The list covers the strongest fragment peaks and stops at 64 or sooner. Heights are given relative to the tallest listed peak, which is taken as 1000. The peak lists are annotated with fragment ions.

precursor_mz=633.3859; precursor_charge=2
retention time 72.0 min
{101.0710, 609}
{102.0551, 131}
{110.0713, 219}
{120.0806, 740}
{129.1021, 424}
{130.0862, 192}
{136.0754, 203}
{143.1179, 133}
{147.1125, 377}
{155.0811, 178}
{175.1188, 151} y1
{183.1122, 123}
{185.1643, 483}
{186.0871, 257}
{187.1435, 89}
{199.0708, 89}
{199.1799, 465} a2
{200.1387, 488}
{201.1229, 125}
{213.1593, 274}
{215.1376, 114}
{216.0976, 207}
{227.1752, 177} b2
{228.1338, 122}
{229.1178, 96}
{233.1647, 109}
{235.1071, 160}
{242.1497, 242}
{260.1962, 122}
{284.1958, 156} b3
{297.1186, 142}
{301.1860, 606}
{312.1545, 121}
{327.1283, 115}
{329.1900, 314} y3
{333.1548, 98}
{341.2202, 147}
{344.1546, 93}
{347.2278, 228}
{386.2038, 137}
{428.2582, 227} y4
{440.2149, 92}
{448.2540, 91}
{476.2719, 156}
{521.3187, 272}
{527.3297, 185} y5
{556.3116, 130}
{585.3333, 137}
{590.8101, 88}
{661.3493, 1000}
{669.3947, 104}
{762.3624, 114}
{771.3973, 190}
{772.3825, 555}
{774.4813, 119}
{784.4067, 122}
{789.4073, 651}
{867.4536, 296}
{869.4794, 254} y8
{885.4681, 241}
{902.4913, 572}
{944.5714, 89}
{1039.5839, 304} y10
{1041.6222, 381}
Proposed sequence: LIGIDNLVVPGR [probable, 85%]; else another sequence or form [unlikely, 15%]
Mods: none
Chemical formula: C57H100N16O16
Calculated mass: 1264.7503 Da
Cleavages seen: 7 of 11
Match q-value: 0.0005
From protein: FERM, ARHGEF and pleckstrin domain-containing protein 1 (FARP1, Q9Y4F1)
Position in protein: 747-758

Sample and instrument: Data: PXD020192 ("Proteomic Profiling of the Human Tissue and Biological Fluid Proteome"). Taxon: Homo sapiens. Experimental condition: material: frontal cortex; clinical group: normal. The digest was prepared with trypsin. Measured on Q Exactive HF (HCD).